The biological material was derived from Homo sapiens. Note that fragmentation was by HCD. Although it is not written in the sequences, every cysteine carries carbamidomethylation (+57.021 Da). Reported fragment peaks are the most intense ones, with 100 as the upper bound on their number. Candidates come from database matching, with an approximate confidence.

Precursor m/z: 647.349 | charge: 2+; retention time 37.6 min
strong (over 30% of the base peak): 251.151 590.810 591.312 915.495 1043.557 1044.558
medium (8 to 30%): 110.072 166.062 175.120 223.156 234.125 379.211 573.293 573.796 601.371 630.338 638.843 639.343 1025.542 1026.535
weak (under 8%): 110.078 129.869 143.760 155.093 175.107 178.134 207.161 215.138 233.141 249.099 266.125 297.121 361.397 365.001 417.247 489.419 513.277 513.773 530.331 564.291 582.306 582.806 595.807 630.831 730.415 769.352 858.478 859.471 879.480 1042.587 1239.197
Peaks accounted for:
m/z 175.12: y1
m/z 417.25: y3
m/z 530.33: y4
m/z 601.37: y5
m/z 730.42: y6
m/z 858.48: y7
m/z 915.50: y8
m/z 1043.56: y9
m/z 590.81: y10 2+
m/z 251.15: b2
m/z 379.21: b3
m/z 564.29: b5
m/z 1025.54: y9-H2O
m/z 1026.54: y9-NH3
m/z 513.28: y9-H2O 2+
m/z 513.77: y9-NH3 2+
m/z 233.14: b2-H2O
m/z 223.16: a2
m/z 638.84: precursor-NH3 2+
m/z 266.13: internal HQ
m/z 110.07: imm H
m/z 591.31: y10 2+ 13C
m/z 639.34: precursor-NH3 2+ 13C
m/z 1044.56: y9 13C
Best match: LHQGQEAILQ[Deamidated]R
Estimated probability: 99%
Theoretical neutral mass: 1292.6837 Da | Protein: m7GpppX diphosphatase (DCPS, Q96C86)